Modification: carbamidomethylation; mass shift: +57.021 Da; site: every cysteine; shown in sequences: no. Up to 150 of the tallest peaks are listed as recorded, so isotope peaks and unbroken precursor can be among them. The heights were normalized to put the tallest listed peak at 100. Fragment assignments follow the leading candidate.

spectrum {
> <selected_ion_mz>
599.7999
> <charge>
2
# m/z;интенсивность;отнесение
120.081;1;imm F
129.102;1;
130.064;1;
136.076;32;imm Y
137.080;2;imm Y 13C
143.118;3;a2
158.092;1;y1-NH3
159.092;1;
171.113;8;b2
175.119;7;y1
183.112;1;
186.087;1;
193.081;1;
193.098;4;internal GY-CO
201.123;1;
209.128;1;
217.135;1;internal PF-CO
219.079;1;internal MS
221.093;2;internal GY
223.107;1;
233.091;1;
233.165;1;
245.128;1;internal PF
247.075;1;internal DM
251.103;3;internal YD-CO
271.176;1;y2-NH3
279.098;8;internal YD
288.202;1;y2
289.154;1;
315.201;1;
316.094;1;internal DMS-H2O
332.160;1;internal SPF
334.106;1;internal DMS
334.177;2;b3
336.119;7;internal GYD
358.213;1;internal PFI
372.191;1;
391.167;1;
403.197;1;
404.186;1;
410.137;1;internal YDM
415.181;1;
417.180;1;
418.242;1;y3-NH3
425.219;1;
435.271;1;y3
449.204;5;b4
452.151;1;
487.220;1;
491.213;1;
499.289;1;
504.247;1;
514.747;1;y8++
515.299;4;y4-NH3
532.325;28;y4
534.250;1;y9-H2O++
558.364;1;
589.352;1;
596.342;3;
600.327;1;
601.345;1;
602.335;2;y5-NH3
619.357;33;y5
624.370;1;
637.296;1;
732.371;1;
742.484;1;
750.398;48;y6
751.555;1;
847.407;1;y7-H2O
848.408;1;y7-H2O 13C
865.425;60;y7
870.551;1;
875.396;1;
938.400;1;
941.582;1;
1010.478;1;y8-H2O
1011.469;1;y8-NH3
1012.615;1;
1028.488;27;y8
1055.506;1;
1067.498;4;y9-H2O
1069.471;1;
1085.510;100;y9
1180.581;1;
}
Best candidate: IGYDMSPFIR
Estimated probability: 0.99
Calculated monoisotopic mass: 1197.5852 Da | Matched intensity: 93% | Backbone bonds with an ion: 9 of 9 | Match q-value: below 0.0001 | Stretches of unproven order: none

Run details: The study covers Spodoptera frugiperda and Trichoplusia ni. Recorded for this sample: strain: High Five; material: cells; extract: tryptic peptides, high pH reversed-phase prefractionated; method: MaxQuant Andromeda peak list, HCD FTMS. The digest was prepared with trypsin. Fragment peaks have been charge-reduced to 1+ wherever their charge could be determined.